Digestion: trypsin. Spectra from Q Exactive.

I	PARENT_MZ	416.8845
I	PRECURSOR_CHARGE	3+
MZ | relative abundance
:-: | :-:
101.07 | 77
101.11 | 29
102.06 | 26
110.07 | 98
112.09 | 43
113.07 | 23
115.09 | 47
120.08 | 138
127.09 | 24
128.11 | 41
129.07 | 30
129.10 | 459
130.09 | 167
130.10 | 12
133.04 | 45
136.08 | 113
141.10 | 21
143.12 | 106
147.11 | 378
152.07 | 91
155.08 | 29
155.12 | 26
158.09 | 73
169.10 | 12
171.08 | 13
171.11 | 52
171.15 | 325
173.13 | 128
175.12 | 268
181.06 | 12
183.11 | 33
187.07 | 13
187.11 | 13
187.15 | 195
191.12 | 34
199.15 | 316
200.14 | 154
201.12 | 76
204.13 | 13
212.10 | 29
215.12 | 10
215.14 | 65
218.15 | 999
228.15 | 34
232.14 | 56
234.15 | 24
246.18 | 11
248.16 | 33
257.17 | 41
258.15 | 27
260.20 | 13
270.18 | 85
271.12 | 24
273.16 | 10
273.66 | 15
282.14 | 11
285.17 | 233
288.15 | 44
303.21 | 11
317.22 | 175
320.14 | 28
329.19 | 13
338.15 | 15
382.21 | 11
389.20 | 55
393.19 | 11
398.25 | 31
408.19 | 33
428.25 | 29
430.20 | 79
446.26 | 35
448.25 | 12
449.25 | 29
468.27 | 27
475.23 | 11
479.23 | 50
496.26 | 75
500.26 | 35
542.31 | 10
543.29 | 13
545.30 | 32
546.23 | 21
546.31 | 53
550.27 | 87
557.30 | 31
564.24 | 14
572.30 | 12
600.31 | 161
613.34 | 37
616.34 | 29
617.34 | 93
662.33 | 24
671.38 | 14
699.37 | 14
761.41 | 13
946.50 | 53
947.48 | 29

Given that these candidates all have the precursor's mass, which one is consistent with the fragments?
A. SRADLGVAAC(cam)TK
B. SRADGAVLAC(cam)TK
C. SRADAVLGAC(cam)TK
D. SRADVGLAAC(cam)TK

Best fit: A
For the b and y ions, the match counts are 10 for A, 6 for B, 7 for C and 8 for D.

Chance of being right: 99%
Ion assignments:
- 101.11: imm. K
- 112.09: imm. R-NH3
- 129.10: y1-H2O
- 130.09: y1-NH3
- 133.04: imm. C(cam)
- 147.11: y1
- 158.09: b3++
- 248.16: y2
- 408.19: y3
- 430.20: b4
- 479.23: y4
- 543.29: b5
- 550.27: y5
- 572.30: y11-H2O++
- 600.31: b6
- 671.38: a7
- 699.37: b7